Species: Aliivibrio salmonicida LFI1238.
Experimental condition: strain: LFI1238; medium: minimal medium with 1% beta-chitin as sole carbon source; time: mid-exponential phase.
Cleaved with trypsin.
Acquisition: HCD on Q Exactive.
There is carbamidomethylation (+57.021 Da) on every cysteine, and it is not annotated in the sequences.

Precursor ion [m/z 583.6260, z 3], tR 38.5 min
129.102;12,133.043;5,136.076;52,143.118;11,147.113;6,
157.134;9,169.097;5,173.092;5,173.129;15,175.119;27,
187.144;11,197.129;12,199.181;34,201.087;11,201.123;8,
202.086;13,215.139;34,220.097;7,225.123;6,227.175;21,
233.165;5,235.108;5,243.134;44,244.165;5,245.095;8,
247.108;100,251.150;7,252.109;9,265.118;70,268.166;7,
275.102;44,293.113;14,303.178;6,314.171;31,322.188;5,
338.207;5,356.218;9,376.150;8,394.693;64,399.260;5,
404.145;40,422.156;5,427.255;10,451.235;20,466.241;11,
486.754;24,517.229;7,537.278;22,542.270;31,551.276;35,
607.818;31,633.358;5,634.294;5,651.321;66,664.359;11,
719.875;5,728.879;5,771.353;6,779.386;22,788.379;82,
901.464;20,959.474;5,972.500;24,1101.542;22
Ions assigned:
- immonium Y, 136.076
- EA-CO internal, 173.092
- y1, 175.119
- LI-CO internal, 199.181
- EA internal, 201.087
- EL-CO internal, 215.139
- EL-H2O internal, 225.123
- LI internal, 227.175
- AY internal, 235.108
- EL internal, 243.134
- IH internal, 251.150
- HN internal, 252.109
- a2, 265.118
- b2-H2O, 275.102
- b2, 293.113
- y2, 303.178
- IEA internal, 314.171
- AIH internal, 322.188
- ELI-H2O internal, 338.207
- ELI internal, 356.218
- y6++, 394.693
- b3-H2O, 404.145
- b3, 422.156
- LIEA internal, 427.255
- y7++, 451.235
- y3, 466.241
- y8++, 486.754
- b4-H2O, 517.229
- y4, 537.278
- y9-H2O++, 542.270
- y9++, 551.276
- y10++, 607.818
- y5-NH3, 634.294
- y5, 651.321
- y11++, 664.359
- y12-H2O++, 719.875
- y12++, 728.879
- y6-NH3, 771.353
- y6, 788.379
- y7, 901.464
- y8, 972.500
- y9, 1101.542
Best hit: EYELIEAIHNAYQR 99%
Modifications: none | Intensity explained: 78% | Bond coverage: 12 of 13 | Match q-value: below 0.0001